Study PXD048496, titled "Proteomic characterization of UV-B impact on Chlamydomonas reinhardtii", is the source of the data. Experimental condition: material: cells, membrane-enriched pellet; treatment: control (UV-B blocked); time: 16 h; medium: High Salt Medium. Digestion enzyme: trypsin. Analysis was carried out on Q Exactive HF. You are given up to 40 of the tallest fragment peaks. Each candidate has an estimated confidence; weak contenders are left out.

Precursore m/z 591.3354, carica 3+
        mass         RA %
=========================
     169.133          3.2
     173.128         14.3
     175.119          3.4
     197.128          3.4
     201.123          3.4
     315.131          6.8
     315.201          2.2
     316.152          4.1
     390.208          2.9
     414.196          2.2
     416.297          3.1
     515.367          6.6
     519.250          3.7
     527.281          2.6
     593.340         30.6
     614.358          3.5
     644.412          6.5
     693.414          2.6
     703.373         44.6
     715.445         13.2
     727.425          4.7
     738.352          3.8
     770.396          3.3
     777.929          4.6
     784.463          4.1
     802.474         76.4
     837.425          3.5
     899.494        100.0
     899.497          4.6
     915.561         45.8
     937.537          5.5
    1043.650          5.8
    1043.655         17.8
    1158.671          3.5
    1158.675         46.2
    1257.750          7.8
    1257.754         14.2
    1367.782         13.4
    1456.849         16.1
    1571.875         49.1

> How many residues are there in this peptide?
It contains 16 residues.

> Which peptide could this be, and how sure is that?
SLDAQVDKISAEVLKR (0.99)

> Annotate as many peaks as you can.
ion	m/z
a2	173.13
y1	175.12
b2	201.12
internal DAQ	315.13
b3	316.15
internal DAQV	414.20
y3	416.30
y4	515.37
y5	644.41
y12^2	693.41
y6	715.45
y14-NH3^2	777.93
y7-H2O	784.46
y7	802.47
y8	915.56
y9	1043.66
y10	1158.68
y11	1257.75
y13	1456.85
y14	1571.88
Looks chimeric with: GLIPVLAEGSAR/2 at m/z 591.84, with y4 390.21, y5 519.25, y7 703.37, y9 899.49, b10 937.54